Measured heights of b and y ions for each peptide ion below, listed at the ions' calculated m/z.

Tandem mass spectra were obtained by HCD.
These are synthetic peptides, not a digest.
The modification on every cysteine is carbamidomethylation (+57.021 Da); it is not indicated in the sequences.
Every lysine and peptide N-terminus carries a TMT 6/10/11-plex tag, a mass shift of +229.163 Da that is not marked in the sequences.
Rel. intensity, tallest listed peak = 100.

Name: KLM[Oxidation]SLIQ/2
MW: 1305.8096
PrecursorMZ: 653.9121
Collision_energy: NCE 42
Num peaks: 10
147.076 100 y1
260.160 27 y2
460.277 5 y4
467.793 78 b4^2+
524.335 27 b5^2+
580.878 3 b6^2+
587.428 30 b1
700.512 14 b2
847.548 3 b3
934.580 5 b4

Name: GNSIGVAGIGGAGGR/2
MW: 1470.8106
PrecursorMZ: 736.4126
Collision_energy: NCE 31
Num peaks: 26
175.119 50 y1
232.140 7 y2
287.192 48 b1
289.162 15 y3
360.199 10 y4
401.235 59 b2
417.220 16 y5
474.242 49 y6
488.267 97 b3
587.326 13 y7
601.351 91 b4
644.347 45 y8
658.372 71 b5
715.385 100 y9
757.441 83 b6
814.453 17 y10
828.478 48 b7
871.474 93 y11
885.499 53 b8
984.559 23 y12
998.583 33 b9
1071.591 18 y13
1112.626 9 b11
1183.663 9 b12
1185.633 12 y14
1240.685 4 b13

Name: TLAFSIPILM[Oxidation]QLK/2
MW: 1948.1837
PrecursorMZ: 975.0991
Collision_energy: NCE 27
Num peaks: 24
331.218 11 b1
376.276 20 y1
444.302 16 b2
489.360 7 y2
515.339 26 b3
544.341 4 y7^2+
617.418 7 y3
662.407 26 b4
749.440 30 b5
764.454 8 y4
862.524 99 b6
877.538 8 y5
959.576 2 b7
990.622 2 y6
1072.660 9 b8
1087.675 100 y7
1185.745 7 b9
1200.759 10 y8
1287.791 18 y9
1332.780 3 b10
1434.859 13 y10
1460.839 3 b11
1505.896 9 y11
1573.922 7 b12

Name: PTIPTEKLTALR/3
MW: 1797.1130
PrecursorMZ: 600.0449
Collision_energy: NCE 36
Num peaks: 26
175.119 100 y1
288.203 5 y2
359.240 8 y3
428.271 41 b2
460.288 9 y4
465.819 27 y6^2+
530.340 6 y7^2+
541.355 63 b3
573.372 7 y5
580.864 2 y8^2+
613.381 34 b7^2+
629.390 100 y9^2+
669.924 22 b8^2+
685.932 21 y10^2+
720.447 35 b9^2+
736.456 16 y11^2+
739.455 5 b5
755.966 55 b10^2+
812.508 55 b11^2+
868.498 8 b6
930.630 5 y6
1059.672 4 y7
1160.720 6 y8
1257.773 77 y9
1370.857 5 y10
1471.905 6 y11

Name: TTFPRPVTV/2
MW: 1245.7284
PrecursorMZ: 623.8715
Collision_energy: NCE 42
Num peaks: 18
118.086 4 y1
219.134 31 y2
318.202 2 y3
331.218 29 b1
408.242 3 y7^2+
415.255 25 y4
416.748 36 b5^2+
432.266 50 b2
465.274 6 b6^2+
514.808 7 b7^2+
565.332 8 b8^2+
571.356 3 y5
579.334 100 b3
668.409 21 y6
815.477 65 y7
832.488 1 b5
916.525 13 y8
929.541 2 b6